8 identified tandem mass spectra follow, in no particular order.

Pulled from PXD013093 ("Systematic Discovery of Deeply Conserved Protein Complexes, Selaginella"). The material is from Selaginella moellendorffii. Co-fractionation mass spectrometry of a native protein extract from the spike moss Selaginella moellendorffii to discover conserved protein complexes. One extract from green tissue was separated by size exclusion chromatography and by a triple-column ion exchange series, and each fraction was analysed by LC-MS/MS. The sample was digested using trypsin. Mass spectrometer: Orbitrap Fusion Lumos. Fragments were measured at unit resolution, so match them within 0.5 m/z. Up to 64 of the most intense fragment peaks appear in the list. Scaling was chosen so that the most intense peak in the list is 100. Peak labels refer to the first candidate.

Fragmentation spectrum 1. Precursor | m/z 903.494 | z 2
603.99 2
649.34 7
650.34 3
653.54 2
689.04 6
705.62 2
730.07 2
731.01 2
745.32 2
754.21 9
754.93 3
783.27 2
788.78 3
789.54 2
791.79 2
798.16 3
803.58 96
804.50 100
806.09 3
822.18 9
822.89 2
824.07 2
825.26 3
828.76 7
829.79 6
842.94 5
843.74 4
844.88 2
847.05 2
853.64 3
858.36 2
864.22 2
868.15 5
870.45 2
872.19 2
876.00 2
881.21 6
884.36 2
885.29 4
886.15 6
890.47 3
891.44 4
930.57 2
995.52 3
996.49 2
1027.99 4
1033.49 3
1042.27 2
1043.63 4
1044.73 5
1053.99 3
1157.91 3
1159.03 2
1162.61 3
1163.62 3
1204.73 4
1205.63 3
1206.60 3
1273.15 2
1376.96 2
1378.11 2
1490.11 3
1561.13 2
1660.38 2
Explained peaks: y10+ (1044.73), y11+ (1157.91), b5+ (649.34), b9+ (1043.63), b10+ (1206.60), b12+ (1376.96), y9-NH3+ (930.57), b5+ M+1 (650.34), y11+ M+1 (1159.03), b12+ M+1 (1378.11)
Interpretation: FRDDDIPLAYVAIAVK
Match confidence: 90%
Monoisotopic mass: 1804.9723 Da | Matched intensity: 8%

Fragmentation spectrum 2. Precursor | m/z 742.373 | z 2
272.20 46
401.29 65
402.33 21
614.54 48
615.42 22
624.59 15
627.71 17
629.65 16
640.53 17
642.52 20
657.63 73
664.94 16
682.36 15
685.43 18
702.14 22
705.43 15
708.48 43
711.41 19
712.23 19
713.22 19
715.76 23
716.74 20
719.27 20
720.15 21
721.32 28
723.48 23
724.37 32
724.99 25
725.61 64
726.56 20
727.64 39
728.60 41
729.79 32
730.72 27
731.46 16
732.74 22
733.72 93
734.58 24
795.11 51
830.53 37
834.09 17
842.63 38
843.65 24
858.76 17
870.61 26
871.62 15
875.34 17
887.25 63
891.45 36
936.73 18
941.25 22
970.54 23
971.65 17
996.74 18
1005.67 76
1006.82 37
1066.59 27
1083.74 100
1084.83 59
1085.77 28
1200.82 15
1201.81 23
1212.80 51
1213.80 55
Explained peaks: y3+ (401.29), y5+ (614.54), y7+ (842.63), y8+ (970.54), y10+ (1200.82), y11++ (657.63), b6+ (642.52), b8+ (870.61), b10+ (1083.74), b11+ (1212.80), b7-H2O+ (723.48), b10-NH3+ (1066.59), precursor-H2O++ (733.72), y3+ M+1 (402.33), y5+ M+1 (615.42), y7+ M+1 (843.65), b8+ M+1 (871.62), y8+ M+1 (971.65), b10+ M+1 (1084.83)
Interpretation: VALDDQVENVEPR
Match confidence: 99%
Monoisotopic mass: 1482.7314 Da | Matched intensity: 38%

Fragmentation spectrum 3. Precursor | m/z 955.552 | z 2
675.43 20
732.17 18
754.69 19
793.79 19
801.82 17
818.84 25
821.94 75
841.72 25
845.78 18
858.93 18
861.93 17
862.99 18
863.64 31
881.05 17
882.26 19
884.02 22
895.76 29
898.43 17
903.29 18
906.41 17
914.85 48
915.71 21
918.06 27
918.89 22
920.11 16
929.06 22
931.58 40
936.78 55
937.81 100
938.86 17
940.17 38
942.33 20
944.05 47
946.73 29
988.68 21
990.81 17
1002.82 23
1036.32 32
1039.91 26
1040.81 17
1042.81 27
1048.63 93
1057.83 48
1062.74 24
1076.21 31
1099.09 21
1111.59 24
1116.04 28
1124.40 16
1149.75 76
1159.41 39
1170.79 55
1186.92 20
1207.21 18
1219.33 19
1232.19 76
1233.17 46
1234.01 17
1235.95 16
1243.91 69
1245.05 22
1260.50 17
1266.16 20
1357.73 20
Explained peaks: y6+ (675.43), y12+ (1243.91), precursor-H2O++ (946.73), y12+ M+1 (1245.05)
Interpretation: QALLQLGALDVLLETANK
Match confidence: 90%
Monoisotopic mass: 1909.0884 Da | Matched intensity: 7%

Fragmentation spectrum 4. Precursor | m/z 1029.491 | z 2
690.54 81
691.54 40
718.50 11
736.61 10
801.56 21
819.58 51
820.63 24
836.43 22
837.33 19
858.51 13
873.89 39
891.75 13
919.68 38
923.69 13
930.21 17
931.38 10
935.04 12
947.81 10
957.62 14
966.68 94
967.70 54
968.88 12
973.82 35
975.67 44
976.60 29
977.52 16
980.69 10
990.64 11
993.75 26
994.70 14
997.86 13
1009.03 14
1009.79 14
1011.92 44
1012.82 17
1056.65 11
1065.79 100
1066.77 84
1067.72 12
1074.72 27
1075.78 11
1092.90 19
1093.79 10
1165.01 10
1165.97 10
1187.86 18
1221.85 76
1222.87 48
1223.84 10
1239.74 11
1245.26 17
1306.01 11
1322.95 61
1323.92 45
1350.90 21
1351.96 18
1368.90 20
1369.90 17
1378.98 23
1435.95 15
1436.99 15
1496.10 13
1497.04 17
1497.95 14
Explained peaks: y6+ (690.54), y7+ (819.58), y8+ (966.68), y9+ (1065.79), y11+ (1221.85), y12+ (1322.95), y13+ (1435.95), y17++ (891.75), b7+ (736.61), b10+ (993.75), b12+ (1239.74), b13+ (1368.90), y7-H2O+ (801.56), b7-H2O+ (718.50), b11-H2O+ (1074.72), y6+ M+1 (691.54), y7+ M+1 (820.63), y8+ M+1 (967.70), b10+ M+1 (994.70), y9+ M+1 (1066.77), b11-H2O+ M+1 (1075.78), y11+ M+1 (1222.87), y12+ M+1 (1323.92), b13+ M+1 (1369.90), y13+ M+1 (1436.99)
Interpretation: EM[Oxidation]DSGSLTGVVFEPFAEVK
Match confidence: 99%
Monoisotopic mass: 2056.9663 Da | Matched intensity: 58%

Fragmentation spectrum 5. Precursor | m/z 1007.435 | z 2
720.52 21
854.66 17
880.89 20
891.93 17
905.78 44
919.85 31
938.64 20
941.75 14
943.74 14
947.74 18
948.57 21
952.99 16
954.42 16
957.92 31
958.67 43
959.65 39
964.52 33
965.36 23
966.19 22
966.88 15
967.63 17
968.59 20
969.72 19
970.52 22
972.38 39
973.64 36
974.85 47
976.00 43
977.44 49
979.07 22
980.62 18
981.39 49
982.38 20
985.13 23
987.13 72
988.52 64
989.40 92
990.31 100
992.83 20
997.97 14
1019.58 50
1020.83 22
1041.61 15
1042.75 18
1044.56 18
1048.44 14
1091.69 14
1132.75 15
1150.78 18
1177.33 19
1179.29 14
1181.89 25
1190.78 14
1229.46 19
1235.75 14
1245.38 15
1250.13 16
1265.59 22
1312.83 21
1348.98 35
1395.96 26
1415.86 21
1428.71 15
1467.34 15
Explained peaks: y6+ (720.52), y8+ (905.78), y9+ (1019.58), y10+ (1132.75), y12+ (1348.98), b14+ (1395.96), b11-H2O+ (1091.69)
Interpretation: SSDTTSSSEINANTNTNDR
Match confidence: 90%
Monoisotopic mass: 2012.8519 Da | Matched intensity: 12%

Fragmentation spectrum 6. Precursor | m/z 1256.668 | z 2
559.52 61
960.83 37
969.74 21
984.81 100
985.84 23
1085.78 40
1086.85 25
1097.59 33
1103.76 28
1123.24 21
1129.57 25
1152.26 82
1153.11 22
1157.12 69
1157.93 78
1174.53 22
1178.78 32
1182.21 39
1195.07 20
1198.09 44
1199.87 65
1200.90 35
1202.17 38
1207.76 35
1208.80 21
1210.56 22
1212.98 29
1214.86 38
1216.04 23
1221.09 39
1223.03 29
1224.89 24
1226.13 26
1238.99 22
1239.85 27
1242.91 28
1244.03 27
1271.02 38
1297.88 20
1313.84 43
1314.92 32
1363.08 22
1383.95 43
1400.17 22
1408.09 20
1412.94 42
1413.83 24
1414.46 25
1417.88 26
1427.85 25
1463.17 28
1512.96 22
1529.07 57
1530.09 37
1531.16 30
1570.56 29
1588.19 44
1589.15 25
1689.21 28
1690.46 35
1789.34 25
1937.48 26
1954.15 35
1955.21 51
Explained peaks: y5+ (559.52), y9+ (984.81), y10+ (1085.78), y11+ (1199.87), y12+ (1271.02), y13+ (1383.95), y15+ (1588.19), y16+ (1689.21), b11+ (1129.57), b12+ (1242.91), b13+ (1313.84), b14+ (1427.85), b15+ (1529.07), b19+ (1954.15), y14-H2O+ (1512.96), b12-H2O+ (1224.89), y9+ M+1 (985.84), y10+ M+1 (1086.85), y11+ M+1 (1200.90), b12+ M+1 (1244.03), b13+ M+1 (1314.92), b15+ M+1 (1530.09), y15+ M+1 (1589.15), b19+ M+1 (1955.21)
Interpretation: NPADTIIVTGFIANTPDNVPTTLK
Match confidence: 90%
Monoisotopic mass: 2511.3221 Da | Matched intensity: 42%

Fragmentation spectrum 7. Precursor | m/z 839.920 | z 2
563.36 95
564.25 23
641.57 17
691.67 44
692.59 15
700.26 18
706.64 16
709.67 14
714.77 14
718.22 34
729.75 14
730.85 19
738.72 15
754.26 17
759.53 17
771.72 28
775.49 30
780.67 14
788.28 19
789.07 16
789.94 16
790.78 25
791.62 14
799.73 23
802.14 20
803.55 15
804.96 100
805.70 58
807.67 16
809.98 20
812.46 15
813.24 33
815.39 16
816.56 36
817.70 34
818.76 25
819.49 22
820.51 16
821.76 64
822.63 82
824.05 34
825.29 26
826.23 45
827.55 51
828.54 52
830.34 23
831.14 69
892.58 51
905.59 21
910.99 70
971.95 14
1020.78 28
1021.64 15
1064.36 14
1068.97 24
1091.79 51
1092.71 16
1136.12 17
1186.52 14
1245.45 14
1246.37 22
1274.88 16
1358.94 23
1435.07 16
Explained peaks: y7+ (691.67), y8+ (790.78), y9+ (905.59), y10+ (1020.78), y11+ (1091.79), y14+ (1435.07), y14++ (718.22), b13+ (1358.94), b6-H2O+ (641.57), precursor-H2O++ (831.14), y7+ M+1 (692.59), y8+ M+1 (791.62), y10+ M+1 (1021.64), y11+ M+1 (1092.71)
Interpretation: IMTNQADDVGSLISSK
Match confidence: 90%
Monoisotopic mass: 1677.8244 Da | Matched intensity: 21%

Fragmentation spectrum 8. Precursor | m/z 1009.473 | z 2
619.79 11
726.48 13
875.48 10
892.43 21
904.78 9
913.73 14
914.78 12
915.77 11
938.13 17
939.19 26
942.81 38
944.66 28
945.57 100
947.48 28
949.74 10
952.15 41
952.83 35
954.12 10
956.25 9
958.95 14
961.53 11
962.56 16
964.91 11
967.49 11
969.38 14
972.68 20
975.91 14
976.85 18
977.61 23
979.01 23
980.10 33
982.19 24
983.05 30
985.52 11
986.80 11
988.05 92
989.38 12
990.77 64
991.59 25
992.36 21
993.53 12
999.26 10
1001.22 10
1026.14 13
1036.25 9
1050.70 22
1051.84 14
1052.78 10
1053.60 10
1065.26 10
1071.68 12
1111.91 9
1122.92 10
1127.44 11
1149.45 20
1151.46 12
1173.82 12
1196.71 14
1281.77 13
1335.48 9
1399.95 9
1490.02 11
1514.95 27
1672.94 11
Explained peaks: y18++ (952.15), b6+ (726.48), b8+ (942.81), b9+ (1071.68), b12+ (1399.95), b13+ (1514.95), b15+ (1672.94), b9-H2O+ (1053.60)
Interpretation: DREEPVSEETNLDSAGAAK
Match confidence: 90%
Monoisotopic mass: 2016.9236 Da | Matched intensity: 13%